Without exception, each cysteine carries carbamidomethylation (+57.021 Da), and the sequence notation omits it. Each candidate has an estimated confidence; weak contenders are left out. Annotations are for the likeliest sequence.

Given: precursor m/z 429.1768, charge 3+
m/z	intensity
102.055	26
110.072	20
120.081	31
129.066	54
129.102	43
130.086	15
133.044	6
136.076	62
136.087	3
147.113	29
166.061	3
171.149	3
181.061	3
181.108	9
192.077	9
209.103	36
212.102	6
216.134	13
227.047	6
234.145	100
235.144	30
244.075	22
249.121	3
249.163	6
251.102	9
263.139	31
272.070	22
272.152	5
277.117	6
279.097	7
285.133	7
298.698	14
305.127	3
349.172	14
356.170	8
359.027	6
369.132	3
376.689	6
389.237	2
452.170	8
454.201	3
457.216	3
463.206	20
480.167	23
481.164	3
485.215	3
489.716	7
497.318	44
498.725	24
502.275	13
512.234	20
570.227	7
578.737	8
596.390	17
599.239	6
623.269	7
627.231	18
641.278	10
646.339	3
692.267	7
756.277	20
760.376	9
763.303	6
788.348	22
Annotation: y1 +K 147.113; y2 +S 234.145; y3 +D 349.172; y4 +Y 512.234; y5 +E 641.278; y6 +F 788.348; y7++ +H 463.206; y8++ +A 498.725; y9++ +C 578.737; y1-H2O 129.102; y1-NH3 130.086; y2-H2O 216.134; y5-H2O 623.269; y7-H2O++ 454.201; y8-H2O++ 489.716; y9-NH3++ 570.227; b2-H2O 272.070; b4-H2O 480.167; b5-H2O 627.231; b6-H2O 756.277; a1 102.055; internal AH-CO 181.108; internal AH 209.103; internal YD-CO 251.102; internal FE 277.117; internal YD 279.097; internal HF 285.133; internal AHF 356.170; internal CAH 369.132; internal AHFE 485.215; H immonium 110.072; F immonium 120.081; C(cam) immonium 133.044; Y immonium 136.076
Putative peptide: ECAHFEYDSK 0.99
Mods: only the fixed ones | Monoisotopic mass: 1284.5081 Da | Intensity explained: 66% | Bonds covered: 9 of 9 | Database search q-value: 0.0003 | Order taken from the database: none

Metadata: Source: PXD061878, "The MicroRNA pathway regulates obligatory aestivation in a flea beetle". Derived from Psylliodes chrysocephalus. Sample details: material: whole body, adult females (pool of 4). The protease here was trypsin. MS/MS on Q Exactive, fragmentation by HCD.